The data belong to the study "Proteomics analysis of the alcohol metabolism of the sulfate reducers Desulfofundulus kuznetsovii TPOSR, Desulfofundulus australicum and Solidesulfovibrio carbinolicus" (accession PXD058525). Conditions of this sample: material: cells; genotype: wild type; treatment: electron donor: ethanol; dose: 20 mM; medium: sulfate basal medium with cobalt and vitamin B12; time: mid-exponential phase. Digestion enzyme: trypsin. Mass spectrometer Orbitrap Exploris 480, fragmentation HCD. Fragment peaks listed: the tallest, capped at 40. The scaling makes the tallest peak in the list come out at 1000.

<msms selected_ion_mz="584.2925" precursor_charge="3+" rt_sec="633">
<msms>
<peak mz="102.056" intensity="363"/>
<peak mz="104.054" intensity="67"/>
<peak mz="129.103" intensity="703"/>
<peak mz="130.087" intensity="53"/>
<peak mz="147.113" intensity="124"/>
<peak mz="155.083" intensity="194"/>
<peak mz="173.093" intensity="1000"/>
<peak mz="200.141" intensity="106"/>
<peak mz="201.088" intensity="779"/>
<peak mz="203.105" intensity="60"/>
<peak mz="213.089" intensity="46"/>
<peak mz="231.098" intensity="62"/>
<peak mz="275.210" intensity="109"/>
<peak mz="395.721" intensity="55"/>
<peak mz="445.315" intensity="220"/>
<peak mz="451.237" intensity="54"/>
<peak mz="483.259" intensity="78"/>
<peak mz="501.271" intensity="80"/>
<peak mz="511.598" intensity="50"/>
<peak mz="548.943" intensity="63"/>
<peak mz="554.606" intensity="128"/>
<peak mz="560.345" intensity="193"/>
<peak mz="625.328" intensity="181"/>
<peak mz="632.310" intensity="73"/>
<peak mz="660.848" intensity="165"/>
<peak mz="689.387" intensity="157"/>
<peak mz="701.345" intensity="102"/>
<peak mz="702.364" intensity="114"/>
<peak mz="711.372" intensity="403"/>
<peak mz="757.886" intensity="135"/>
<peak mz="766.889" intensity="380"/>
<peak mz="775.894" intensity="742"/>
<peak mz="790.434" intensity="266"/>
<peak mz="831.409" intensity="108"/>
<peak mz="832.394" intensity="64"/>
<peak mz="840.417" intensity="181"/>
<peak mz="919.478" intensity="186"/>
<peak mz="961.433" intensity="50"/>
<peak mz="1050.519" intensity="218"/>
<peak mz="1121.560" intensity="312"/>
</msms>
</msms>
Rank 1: AEETAKAMETEDGLKK, 99%
Intensity explained: 90% | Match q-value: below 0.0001 | Source protein: Periplasmic chaperone PpiD (C3Y92_03140, A0A4P6HMG5) | Location: 509-524 | Order not shown by the fragments: G13-L14
Peaks accounted for:
| m/z | ion |
|---|---|
| 102.06 | E immonium |
| 104.05 | M immonium |
| 129.10 | y1-H2O |
| 130.09 | y1-NH3 |
| 147.11 | y1 |
| 173.09 | a2 |
| 200.14 | internal AK |
| 201.09 | b2 |
| 203.11 | internal ET-CO |
| 213.09 | internal ET-H2O |
| 231.10 | internal ET |
| 275.21 | y2 |
| 395.72 | y7²⁺ |
| 445.32 | y4 |
| 451.24 | y8-H2O²⁺ |
| 560.35 | y5 |
| 625.33 | y11²⁺ |
| 660.85 | y12²⁺ |
| 689.39 | y6 |
| 701.35 | b7 |
| 702.36 | y13-H2O²⁺ |
| 711.37 | y13²⁺ |
| 766.89 | y14-H2O²⁺ |
| 775.89 | y14²⁺ |
| 790.43 | y7 |
| 831.41 | y15-H2O²⁺ |
| 832.39 | b8 |
| 840.42 | y15²⁺ |
| 919.48 | y8 |
| 961.43 | b9 |
| 1050.52 | y9 |
| 1121.56 | y10 |